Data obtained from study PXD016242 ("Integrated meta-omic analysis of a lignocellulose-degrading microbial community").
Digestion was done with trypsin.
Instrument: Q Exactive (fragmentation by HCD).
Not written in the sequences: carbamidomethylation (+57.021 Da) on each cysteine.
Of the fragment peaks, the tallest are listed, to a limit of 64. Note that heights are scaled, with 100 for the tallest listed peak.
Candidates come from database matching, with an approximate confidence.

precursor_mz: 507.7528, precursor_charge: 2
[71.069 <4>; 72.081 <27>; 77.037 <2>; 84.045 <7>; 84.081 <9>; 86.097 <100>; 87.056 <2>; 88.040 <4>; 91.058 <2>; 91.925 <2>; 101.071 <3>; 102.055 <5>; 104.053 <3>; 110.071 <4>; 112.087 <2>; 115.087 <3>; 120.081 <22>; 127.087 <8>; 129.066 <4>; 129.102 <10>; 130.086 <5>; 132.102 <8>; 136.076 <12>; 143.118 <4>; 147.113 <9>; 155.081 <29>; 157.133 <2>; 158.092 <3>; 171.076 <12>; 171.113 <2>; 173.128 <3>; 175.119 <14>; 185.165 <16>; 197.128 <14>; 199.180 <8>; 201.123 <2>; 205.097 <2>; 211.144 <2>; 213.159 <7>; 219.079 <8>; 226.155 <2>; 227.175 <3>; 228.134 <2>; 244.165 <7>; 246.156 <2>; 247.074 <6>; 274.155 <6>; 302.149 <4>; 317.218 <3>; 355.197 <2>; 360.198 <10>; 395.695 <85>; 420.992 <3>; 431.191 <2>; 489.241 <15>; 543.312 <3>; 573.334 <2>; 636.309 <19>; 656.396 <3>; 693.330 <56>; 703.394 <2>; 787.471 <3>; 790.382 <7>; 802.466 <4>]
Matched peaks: 175.119 = y1 +R, 246.156 = y2 +A, 360.198 = y3 +N, 489.241 = y4 +E, 636.309 = y5 +F, 693.330 = y6 +G, 790.382 = y7 +P, 395.695 = y7++, 158.092 = y1-NH3, 84.045 = a1, 197.128 = a2, 127.087 = PG-CO internal, 155.081 = PG internal, 205.097 = GF internal, 211.144 = IP internal, 302.149 = PGF internal, 431.191 = PGFE internal, 86.097 = imm(L/I), 87.056 = imm(N), 101.071 = imm(Q), 102.055 = imm(E), 112.087 = imm(R-NH3), 120.081 = imm(F)
Candidates, best first:
1) [-17.0265]-QIPGFENAR, 0.99
Monoisotopic mass: 1013.4930 Da | Share of listed intensity explained: 65% | Bond coverage: 7 of 8 | Species: Tepidanaerobacter acetatoxydans | Measured neutral mass: 1013.491 Da